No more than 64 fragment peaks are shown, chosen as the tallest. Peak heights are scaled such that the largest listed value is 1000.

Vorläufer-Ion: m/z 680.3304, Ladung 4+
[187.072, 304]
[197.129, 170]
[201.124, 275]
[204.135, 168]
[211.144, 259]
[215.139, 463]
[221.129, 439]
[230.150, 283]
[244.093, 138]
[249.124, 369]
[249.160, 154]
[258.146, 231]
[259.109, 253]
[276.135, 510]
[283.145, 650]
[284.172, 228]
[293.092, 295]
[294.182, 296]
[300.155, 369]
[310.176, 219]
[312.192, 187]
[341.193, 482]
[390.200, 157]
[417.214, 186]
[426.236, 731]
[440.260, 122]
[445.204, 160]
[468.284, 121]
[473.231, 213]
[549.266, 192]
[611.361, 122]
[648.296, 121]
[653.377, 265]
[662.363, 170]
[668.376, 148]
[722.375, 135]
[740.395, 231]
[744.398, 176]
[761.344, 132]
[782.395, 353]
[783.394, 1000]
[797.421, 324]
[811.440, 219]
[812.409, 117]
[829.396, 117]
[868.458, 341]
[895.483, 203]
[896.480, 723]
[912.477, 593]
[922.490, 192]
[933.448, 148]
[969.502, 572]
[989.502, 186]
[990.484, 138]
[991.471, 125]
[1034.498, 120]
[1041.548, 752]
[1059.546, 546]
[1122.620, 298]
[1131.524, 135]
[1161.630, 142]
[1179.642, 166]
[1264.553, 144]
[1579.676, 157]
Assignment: unknown

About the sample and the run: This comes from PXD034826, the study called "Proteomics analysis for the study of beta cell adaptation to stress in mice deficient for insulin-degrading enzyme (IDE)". Origin (species): Mus musculus. Recorded for this sample: strain: NOD; material: pancreatic islets. Enzyme used for proteolysis: trypsin. The mass spectrometer was timsTOF. Charge deconvolution was applied to those fragments whose charge was readable.